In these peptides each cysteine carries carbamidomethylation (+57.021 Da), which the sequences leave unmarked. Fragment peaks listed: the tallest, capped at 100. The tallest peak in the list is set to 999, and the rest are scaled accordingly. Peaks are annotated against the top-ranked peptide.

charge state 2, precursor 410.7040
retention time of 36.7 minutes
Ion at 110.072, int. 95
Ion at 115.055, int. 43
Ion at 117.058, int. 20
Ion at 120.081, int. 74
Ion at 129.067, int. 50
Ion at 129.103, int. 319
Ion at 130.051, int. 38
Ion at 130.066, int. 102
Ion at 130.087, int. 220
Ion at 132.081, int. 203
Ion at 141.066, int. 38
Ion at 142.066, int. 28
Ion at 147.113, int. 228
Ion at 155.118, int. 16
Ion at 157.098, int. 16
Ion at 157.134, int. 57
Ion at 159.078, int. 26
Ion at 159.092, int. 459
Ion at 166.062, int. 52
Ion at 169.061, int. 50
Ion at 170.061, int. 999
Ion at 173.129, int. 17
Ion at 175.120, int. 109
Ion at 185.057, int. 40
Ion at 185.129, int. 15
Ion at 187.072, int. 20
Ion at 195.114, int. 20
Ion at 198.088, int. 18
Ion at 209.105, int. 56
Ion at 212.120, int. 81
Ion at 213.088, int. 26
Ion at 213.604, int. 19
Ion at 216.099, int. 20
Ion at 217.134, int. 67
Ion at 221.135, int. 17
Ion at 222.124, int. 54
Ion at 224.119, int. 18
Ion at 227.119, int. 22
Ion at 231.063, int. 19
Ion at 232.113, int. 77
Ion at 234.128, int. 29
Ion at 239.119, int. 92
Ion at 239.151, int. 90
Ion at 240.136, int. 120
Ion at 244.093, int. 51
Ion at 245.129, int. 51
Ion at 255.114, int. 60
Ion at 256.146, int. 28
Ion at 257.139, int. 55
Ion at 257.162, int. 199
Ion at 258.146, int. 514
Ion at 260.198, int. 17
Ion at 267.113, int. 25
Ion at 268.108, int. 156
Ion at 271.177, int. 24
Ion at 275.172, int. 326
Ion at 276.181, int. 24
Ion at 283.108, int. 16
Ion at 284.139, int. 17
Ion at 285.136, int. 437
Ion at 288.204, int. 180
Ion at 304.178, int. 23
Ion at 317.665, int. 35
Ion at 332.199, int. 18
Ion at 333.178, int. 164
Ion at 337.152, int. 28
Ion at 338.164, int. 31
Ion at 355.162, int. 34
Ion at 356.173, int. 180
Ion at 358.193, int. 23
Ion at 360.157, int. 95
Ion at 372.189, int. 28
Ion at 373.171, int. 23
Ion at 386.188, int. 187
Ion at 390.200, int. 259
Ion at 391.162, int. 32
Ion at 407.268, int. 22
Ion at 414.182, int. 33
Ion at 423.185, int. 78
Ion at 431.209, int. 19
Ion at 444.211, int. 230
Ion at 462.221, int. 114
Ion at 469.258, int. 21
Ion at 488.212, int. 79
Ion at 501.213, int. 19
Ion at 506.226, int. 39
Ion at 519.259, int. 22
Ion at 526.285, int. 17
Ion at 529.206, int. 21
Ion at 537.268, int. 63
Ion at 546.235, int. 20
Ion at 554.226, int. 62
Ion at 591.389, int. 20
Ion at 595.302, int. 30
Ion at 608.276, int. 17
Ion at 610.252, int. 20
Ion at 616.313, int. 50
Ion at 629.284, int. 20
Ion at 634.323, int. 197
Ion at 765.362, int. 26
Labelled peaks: y2-NH3 at 258.146, Imm-W at 159.092, y2 at 275.172, y1-H2O at 129.103, y3 at 390.200, y1 at 147.113, y1-NH3 at 130.087, y2-H2O at 257.162, y5 at 634.323, int(PFN[Deamidated]) at 360.157, Imm-F at 120.081, y4 at 537.268, y5²⁺ at 317.665, int(FN[Deamidated]Q) at 391.162, y3-H2O at 372.189, a2 at 256.146, y3-NH3 at 373.171, y4-H2O at 519.259, b4-NH3 at 529.206, b4 at 546.235, b3 at 431.209, b2 at 284.139
Plausible peptides:
* WPFN[Deamidated]QK (very strong)
Chemical formula: C40H53N9O10 | Calculated mass: 819.3915 Da | Precursor error: +2.3 ppm | Matched intensity: 37% | Backbone bonds with an ion: 5 of 5 | From protein: TNF receptor-associated factor 2 (TRAF2, Q12933) | Organism: Homo sapiens | Precursor neutral mass: 819.393 Da

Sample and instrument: The sample originates from Homo sapiens. Digestion protease: trypsin. For these spectra the fragmentation method was HCD.